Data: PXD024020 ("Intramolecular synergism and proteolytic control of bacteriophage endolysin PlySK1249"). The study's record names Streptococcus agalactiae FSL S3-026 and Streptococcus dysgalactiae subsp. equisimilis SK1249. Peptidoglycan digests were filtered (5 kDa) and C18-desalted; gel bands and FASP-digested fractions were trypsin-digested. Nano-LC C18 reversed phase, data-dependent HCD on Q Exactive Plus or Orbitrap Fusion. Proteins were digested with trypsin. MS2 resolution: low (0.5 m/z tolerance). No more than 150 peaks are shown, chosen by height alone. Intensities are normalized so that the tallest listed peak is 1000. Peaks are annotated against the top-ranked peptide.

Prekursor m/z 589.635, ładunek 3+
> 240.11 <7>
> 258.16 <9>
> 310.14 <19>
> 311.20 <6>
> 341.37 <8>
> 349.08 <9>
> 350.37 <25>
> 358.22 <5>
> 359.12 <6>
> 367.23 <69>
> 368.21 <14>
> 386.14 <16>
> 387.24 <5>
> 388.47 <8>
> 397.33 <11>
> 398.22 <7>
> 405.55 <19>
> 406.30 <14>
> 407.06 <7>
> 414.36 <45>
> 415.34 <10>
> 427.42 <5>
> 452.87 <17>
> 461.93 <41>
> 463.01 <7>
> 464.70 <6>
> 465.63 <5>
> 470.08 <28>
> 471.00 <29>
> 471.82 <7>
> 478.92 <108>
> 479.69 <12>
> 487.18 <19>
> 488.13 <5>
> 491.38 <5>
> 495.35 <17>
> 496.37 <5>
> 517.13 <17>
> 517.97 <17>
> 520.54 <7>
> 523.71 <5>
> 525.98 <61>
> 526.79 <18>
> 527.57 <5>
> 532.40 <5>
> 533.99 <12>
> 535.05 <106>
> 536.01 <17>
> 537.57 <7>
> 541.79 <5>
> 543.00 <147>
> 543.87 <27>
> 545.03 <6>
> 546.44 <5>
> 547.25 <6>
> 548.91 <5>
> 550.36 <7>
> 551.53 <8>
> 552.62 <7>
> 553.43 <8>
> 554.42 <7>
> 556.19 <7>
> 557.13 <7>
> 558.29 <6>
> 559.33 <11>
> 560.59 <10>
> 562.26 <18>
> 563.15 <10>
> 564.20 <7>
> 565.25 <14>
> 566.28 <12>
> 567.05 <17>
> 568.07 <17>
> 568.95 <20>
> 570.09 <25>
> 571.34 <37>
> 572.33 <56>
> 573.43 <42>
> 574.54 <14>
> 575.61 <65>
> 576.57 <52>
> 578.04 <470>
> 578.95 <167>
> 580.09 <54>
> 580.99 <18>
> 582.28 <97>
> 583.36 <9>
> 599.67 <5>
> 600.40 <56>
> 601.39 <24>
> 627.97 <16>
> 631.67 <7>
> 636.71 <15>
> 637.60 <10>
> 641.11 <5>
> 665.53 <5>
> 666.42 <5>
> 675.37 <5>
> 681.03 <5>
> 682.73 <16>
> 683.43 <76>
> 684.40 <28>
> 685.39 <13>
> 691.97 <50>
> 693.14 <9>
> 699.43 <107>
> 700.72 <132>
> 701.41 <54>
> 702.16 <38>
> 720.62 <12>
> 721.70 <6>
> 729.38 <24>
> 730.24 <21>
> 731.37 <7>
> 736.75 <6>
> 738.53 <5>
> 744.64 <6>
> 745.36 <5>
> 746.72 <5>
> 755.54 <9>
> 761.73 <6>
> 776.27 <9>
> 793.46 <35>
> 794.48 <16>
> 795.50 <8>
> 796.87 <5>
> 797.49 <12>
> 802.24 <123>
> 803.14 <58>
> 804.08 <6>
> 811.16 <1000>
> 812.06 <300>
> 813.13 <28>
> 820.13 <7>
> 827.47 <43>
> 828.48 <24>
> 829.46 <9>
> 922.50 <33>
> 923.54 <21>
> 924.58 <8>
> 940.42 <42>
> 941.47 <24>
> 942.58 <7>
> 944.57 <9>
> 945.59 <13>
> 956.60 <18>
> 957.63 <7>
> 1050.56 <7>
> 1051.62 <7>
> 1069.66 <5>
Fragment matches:
367.23  y_3 +GYK
582.28  y_5 +SQ
683.43  y_6 +T
940.42  y_8 +EQ
535.05  y_9++ +Q
600.40  b_5
699.43  b_6 +V
827.47  b_7 +Q
414.36  b_7++
478.92  b_8++ +E
543.00  b_9++ +Q
700.72  b_12++ +TSQ
729.38  b_13++ +G
811.16  b_14++ +Y
572.33  a_5
802.24  b_14-H2O++ or b_14-NH3++
368.21  y_3 isotope
583.36  y_5 isotope
601.39  b_5 isotope
684.40  y_6 isotope
828.48  b_7 isotope
941.47  y_8 isotope
Candidates, best first: {"KQETLVQEQTSQGYK": 0.99}
Formula: C75H123N21O28
Bond coverage: 9 of 14
Observed mass: 1765.883 Da
Order taken from the database: K1-L5, S11-Q12